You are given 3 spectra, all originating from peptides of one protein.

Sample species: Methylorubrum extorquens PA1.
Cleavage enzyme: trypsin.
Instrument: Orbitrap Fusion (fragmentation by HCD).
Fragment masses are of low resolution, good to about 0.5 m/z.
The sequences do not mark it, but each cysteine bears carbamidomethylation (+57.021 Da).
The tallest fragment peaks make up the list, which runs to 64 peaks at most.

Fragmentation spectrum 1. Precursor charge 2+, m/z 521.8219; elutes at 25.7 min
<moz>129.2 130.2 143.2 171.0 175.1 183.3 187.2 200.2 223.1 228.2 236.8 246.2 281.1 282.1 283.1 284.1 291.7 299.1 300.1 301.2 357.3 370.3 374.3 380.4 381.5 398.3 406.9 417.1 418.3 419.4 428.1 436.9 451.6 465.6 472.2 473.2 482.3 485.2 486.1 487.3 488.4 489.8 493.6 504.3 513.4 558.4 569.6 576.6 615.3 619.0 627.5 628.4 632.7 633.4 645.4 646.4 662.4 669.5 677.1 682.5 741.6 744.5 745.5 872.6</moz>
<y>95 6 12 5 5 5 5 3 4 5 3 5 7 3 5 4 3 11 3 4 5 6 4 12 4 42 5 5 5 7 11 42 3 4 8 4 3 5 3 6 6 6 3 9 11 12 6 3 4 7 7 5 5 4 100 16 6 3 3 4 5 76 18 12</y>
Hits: {"GLKVSALQAR": "secure, 99%"}
Labelled peaks:
| m/z | ion |
|---|---|
| 143.2 | a2+ |
| 175.1 | y1+ |
| 228.2 | y2-H2O+ |
| 246.2 | y2+ |
| 299.1 | b3+ |
| 357.3 | y3-NH3+ |
| 370.3 | a4+ |
| 374.3 | y3+ |
| 380.4 | b4-H2O+ |
| 381.5 | b4-H2O+ iso1 |
| 398.3 | b4+ |
| 436.9 | y8++ |
| 487.3 | y4+ |
| 558.4 | y5+ |
| 627.5 | y6-H2O+ |
| 645.4 | y6+ |
| 646.4 | y6+ iso1 |
| 669.5 | b7+ |
| 744.5 | y7+ |
| 745.5 | y7+ iso1 |
| 872.6 | y8+ |

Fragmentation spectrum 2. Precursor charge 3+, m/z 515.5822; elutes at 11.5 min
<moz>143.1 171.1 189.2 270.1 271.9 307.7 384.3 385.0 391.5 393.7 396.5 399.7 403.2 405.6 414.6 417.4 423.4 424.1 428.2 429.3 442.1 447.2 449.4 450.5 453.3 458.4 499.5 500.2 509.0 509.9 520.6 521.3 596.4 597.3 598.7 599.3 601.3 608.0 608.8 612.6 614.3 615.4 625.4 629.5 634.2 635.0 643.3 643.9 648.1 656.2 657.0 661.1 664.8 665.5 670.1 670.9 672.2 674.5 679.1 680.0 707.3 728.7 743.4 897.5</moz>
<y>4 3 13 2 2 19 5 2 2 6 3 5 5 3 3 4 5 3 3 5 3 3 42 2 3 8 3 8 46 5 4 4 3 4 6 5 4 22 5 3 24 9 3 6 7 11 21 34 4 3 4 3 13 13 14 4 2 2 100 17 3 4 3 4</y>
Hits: {"RRDADPADTSEAAVA": "secure, 99%"}
Labelled peaks:
| m/z | ion |
|---|---|
| 189.2 | y2+ |
| 307.7 | b5++ |
| 428.2 | b3+ |
| 449.4 | b8++ |
| 597.3 | b5-NH3+ |
| 608.0 | b11++ |
| 614.3 | b5+ |
| 615.4 | b5+ iso1 |
| 643.3 | b12++ |
| 670.1 | b13-H2O++ |
| 679.1 | b13++ |
| 897.5 | b8+ |

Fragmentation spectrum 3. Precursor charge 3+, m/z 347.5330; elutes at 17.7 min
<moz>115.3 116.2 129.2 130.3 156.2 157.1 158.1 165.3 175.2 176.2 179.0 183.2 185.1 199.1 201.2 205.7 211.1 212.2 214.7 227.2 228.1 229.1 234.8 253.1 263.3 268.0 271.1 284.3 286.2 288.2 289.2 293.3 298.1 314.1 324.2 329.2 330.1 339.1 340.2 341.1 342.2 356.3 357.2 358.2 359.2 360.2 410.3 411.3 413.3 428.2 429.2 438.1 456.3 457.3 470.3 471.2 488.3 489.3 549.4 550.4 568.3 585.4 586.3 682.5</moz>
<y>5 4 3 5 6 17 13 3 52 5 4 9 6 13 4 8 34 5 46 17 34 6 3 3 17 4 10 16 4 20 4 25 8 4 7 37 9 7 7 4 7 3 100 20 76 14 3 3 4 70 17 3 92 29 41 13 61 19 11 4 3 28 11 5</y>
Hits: {"AREVPEAIR": "secure, 99%"}
Labelled peaks:
| m/z | ion |
|---|---|
| 157.1 | y1-H2O+ |
| 175.2 | y1+ |
| 211.1 | b2-NH3+ |
| 228.1 | b2+ |
| 271.1 | y2-NH3+ |
| 284.3 | y5-H2O++ |
| 288.2 | y2+ |
| 293.3 | y5++ |
| 329.2 | a3+ |
| 357.2 | b3+ |
| 358.2 | b3+ iso1 |
| 359.2 | y3+ |
| 360.2 | y3+ iso1 |
| 456.3 | b4+ |
| 457.3 | b4+ iso1 |
| 488.3 | y4+ |
| 489.3 | y4+ iso1 |
| 585.4 | y5+ |
| 586.3 | y5+ iso1 |

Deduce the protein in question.
Small ribosomal subunit protein uS5 (rpsE, A9W4S3).

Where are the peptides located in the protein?
AREVPEAIR (62-70), GLKVSALQAR (168-177), RRDADPADTSEAAVA (178-192).

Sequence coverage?
18% of the sequence (34 out of 192 residues).